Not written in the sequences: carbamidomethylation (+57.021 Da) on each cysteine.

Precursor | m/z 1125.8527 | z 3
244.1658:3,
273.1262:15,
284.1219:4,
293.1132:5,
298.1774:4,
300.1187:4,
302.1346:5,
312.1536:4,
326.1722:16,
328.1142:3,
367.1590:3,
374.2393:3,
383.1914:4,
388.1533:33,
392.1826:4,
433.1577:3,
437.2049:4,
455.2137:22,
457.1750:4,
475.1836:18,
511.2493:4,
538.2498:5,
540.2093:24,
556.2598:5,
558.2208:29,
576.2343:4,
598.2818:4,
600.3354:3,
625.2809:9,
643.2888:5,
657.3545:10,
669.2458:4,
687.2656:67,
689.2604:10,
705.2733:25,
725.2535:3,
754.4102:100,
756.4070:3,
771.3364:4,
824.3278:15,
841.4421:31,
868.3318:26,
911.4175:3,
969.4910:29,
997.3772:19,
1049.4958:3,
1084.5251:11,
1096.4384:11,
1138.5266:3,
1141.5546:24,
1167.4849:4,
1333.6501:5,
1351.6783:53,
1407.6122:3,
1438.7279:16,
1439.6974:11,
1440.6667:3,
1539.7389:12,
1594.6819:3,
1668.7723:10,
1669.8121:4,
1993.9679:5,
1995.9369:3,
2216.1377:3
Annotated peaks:
ion	m/z
b2	273.1262
internal-GPE	284.1219
internal-EY	293.1132
internal-SPL	298.1774
internal-VDS	302.1346
internal-PEV	326.1722
y3	374.2393
internal-PLGD	383.1914
b3	388.1533
internal-YEV	392.1826
internal-DSTE	433.1577
internal-PEVE	455.2137
b4-18	457.1750
b4	475.1836
internal-PLGDGA	511.2493
internal-PEVET	556.2598
b5-18	558.2208
b5	576.2343
y5	600.3354
internal-PEVETS	643.2888
y6	657.3545
b6-18	687.2656
b6	705.2733
y7	754.4102
y8	841.4421
b7	868.3318
y10	969.4910
b8	997.3772
y11	1084.5251
b9	1096.4384
y12	1141.5546
b10	1167.4849
y14-18	1333.6501
y14	1351.6783
y15	1438.7279
y16	1539.7389
y20	1993.9679
Likeliest peptide: (ac)-MVDSTEYEVASQPEVETSPLGDGASPGPEQVK (secure)
PTMs: acetylation on the N-terminus
Monoisotopic mass: 3374.5348 Da
Intensity explained: 81%
Backbone bonds with an ion: 21 of 31
Taxon: Homo sapiens
Neutral mass: 3374.536 Da
Order not shown by the fragments: M1-V2, S11-Q12, P13-E16, P19-L20, G23-A24, P28-E29, Q30-K32

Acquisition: The sample was obtained from Homo sapiens. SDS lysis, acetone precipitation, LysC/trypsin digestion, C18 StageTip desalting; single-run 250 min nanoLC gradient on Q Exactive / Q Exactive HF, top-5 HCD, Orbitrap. Sample details: material: cell line; strain: COV318. Digestion protease: trypsin. The method of fragmentation was HCD.